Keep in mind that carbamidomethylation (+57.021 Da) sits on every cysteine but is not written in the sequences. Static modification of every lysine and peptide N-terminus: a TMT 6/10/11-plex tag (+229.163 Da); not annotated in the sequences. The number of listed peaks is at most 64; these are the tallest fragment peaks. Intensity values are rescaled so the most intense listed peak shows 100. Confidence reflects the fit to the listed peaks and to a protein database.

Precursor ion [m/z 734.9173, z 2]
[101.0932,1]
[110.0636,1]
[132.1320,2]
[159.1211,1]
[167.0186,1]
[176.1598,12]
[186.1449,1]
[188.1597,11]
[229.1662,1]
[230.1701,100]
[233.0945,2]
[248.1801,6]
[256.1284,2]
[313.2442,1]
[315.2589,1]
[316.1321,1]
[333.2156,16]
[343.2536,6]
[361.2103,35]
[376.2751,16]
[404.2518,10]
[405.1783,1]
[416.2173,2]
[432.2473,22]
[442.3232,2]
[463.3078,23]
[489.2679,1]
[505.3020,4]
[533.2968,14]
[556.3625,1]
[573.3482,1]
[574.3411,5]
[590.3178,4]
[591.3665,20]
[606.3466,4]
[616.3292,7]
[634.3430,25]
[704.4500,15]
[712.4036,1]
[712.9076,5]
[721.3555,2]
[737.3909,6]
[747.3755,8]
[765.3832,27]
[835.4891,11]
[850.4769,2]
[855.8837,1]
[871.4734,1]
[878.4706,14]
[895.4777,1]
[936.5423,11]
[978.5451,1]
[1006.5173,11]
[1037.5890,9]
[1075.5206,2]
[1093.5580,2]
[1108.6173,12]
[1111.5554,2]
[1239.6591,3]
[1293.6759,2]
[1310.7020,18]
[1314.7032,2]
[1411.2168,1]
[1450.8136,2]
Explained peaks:
376.2751 y1 +K
463.3078 y2 +S
591.3665 y3 +Q
704.4500 y4 +I
835.4891 y5 +M
936.5423 y6 +T
1037.5890 y7 +T
1108.6173 y8 +A
361.2103 b1 +M
432.2473 b2 +A
533.2968 b3 +T
634.3430 b4 +T
765.3832 b5 +M
878.4706 b6 +I
1006.5173 b7 +Q
1093.5580 b8 +S
574.3411 y3-NH3
616.3292 b4-H2O
747.3755 b5-H2O
333.2156 a1
404.2518 a2
505.3020 a3
606.3466 a4
737.3909 a5
850.4769 a6
233.0945 internal TM
405.1783 internal ATTM
230.1701 cleaved tag
Peptide candidates: {"MATTMIQSK": "99%"}
PTMs: only the fixed ones
Formula: C57[13C]8H115N13[15N]2O18S2
Bonds covered: 8 of 8
Order taken from the database: none

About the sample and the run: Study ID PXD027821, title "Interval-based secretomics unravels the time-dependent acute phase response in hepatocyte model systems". The origin of the sample is Homo sapiens. Sample conditions: material: secretome (cell culture supernatant). Protein digestion was performed with trypsin. The instrument used was Q Exactive.